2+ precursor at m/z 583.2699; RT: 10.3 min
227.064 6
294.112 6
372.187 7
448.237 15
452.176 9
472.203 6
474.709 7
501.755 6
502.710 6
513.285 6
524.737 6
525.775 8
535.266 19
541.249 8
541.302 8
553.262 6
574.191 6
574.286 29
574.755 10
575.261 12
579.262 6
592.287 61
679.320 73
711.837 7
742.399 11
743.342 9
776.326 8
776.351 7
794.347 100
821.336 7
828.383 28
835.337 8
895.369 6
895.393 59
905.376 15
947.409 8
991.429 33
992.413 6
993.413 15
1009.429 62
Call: GVNTDSGSVC(pam)R
Estimated confidence: 0.99
Close rivals: none in contention
Formula: C44H76N16O19S
Mass error: +5.1 ppm
Intensity explained: 59%
Precursor neutral mass: 1164.525 Da
Assigned peaks: 372.187 (b4), 448.237 (y3), 535.266 (y4), 574.755 (precursor-NH3²⁺), 575.261 (y5-NH3), 592.287 (y5), 679.320 (y6), 794.347 (y7), 895.393 (y8), 992.413 (y9-NH3), 1009.429 (y9)

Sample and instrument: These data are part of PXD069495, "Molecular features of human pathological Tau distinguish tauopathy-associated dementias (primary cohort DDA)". The material is from Homo sapiens. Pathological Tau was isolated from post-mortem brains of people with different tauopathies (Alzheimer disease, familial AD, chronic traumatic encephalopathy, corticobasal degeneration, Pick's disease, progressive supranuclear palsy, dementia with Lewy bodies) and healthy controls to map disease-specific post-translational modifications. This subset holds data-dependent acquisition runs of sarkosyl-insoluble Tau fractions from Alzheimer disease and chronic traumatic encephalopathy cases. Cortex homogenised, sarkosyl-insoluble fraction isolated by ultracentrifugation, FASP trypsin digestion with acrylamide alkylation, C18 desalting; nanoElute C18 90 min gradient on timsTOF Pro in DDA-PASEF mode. Sample conditions: material: cerebral cortex; clinical group: chronic traumatic encephalopathy; extract: sarkosyl-insoluble fraction. The protease used was trypsin. Source instrument: timsTOF Pro.